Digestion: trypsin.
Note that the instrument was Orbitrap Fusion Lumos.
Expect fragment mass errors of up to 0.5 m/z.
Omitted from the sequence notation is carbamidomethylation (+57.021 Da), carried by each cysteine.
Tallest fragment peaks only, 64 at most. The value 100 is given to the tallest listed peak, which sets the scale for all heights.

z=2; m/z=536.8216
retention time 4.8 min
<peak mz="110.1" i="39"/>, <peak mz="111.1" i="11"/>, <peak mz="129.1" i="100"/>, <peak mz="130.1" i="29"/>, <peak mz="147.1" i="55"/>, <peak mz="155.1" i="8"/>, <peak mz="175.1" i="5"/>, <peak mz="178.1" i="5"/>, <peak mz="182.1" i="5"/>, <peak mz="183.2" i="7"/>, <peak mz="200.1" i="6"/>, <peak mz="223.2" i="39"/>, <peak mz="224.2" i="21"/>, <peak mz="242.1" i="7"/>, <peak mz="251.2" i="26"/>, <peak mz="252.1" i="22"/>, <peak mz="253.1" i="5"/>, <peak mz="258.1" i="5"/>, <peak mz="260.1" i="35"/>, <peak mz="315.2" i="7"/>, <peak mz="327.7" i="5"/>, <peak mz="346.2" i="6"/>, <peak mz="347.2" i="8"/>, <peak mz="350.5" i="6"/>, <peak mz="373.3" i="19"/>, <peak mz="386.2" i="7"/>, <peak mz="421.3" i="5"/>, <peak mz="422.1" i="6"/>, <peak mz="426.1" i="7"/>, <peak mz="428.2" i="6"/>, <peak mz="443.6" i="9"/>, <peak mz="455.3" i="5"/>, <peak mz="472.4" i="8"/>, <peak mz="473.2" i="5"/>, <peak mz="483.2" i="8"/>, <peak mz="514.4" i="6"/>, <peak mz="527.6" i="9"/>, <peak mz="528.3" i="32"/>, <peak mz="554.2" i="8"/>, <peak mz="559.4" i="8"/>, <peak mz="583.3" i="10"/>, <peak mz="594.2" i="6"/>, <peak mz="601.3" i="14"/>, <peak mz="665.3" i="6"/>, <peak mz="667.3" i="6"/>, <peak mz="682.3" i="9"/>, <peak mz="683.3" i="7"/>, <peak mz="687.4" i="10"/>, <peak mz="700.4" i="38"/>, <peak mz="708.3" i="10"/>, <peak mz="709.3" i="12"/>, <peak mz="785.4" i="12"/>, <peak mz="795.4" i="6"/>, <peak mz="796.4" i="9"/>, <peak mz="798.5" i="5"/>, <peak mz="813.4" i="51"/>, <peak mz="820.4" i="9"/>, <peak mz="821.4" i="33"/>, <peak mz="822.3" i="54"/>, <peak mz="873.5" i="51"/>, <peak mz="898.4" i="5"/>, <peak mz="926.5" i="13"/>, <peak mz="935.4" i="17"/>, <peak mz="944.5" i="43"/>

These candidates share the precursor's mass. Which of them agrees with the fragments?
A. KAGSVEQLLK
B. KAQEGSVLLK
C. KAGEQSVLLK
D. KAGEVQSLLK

C.

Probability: 0.99
What each peak is: 129.1 (y1-H2O), 147.1 (y1), 873.5 (y8), 813.4 (b8), 944.5 (y9), 700.4 (b7), 260.1 (y2), 528.3 (p-H2O^2+), 373.3 (y3), 601.3 (b6), 926.5 (b9), 785.4 (a8), 583.3 (b6-H2O), 687.4 (y6), 682.3 (b7-H2O), 796.4 (b8-NH3), 559.4 (y5), 472.4 (y4), 242.1 (y2-H2O), 183.2 (b2-NH3), 386.2 (b4), 795.4 (b8-H2O), 200.1 (b2), 514.4 (b5), 455.3 (y4-NH3), 798.5 (y7-H2O), 182.1 (b2-H2O)